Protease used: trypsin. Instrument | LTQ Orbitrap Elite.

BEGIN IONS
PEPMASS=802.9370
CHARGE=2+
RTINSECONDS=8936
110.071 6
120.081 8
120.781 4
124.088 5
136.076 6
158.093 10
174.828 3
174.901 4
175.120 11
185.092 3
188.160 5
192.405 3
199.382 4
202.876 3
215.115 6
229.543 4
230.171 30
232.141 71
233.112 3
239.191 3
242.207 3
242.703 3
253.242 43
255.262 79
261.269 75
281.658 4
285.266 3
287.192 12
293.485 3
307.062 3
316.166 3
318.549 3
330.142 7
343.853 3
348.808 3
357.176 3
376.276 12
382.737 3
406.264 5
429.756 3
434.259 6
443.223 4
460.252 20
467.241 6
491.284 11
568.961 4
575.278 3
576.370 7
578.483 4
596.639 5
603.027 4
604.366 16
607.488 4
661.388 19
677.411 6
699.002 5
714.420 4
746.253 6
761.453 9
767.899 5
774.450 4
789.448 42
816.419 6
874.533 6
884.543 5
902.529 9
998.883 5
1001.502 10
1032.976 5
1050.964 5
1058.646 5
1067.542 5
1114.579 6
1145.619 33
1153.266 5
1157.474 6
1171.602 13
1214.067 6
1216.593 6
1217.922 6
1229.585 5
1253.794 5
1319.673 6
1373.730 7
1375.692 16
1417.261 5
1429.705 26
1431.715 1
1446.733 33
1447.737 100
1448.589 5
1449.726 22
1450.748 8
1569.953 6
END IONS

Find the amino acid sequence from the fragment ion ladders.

Precursor m/z = 802.9370, charge = 2+, neutral mass = 1603.859 Da.

Starting from water plus a proton (19.018), the y series reads from the C-terminus:
y1 175.120: +156.102 = R
y2 232.141: +57.021 = G
y4 460.252: +228.111 = a gap that could be D + L/I, or E + V, or M + P
y5 575.278: +115.026 = D
y7 816.419: +241.141 = a gap that could be L/I + Q
y9 1001.502: +185.083 = a gap that could be A + N, or G + Q
y10 1114.579: +113.077 = L/I
y11 1171.602: +57.023 = G
Delta (MH+ - last y): 433.26 = a gap that could be F + G, after taking off the terminal +229.16

From the N-terminus, the b series, with one proton (1.007) as its origin:
b1 287.192: +286.185 = G with the terminal +229.16
b2 434.259: +147.067 = F
b3 491.284: +57.025 = G
b4 604.366: +113.082 = L/I
b5 661.388: +57.022 = G
b6 789.448: +128.060 = Q
b7 902.529: +113.081 = L/I
b9 1145.619: +243.090 = a gap that could be D + Q, or E + N, or G + W
b11 1373.730: +228.111 = a gap that could be D + L/I, or E + V, or M + P
MH+ less water exceeds the last b ion by 213.13, corresponding to a gap that could be G + R, or N + V

Across the two ladders, b 902.529 to the complement of y 575.278: 128.07 = Q

What the steps support is [+229.1629]-GFGLGQLQD<228.111>GR; they leave the rest open. L stands for leucine or isoleucine, which have the same mass.

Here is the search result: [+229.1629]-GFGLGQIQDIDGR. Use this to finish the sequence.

Gap 228.111 -> ID (228.111)
Whole peptide: calculated 1603.852 Da, measured 1603.859.

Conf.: 0.99
Ion assignments:
120.081 Imm-F
158.093 y1-NH3
175.120 y1
215.115 y2-NH3
230.171 cleaved tag
232.141 y2
287.192 b1
330.142 y3-NH3
357.176 internal-IQD
406.264 a2
434.259 b2
443.223 y4-NH3
460.252 y4
491.284 b3
575.278 y5
576.370 a4
604.366 b4
661.388 b5
761.453 a6
789.448 b6
816.419 y7
874.533 a7
902.529 b7
1001.502 y9
1114.579 y10
1145.619 b9
1171.602 y11
1373.730 b11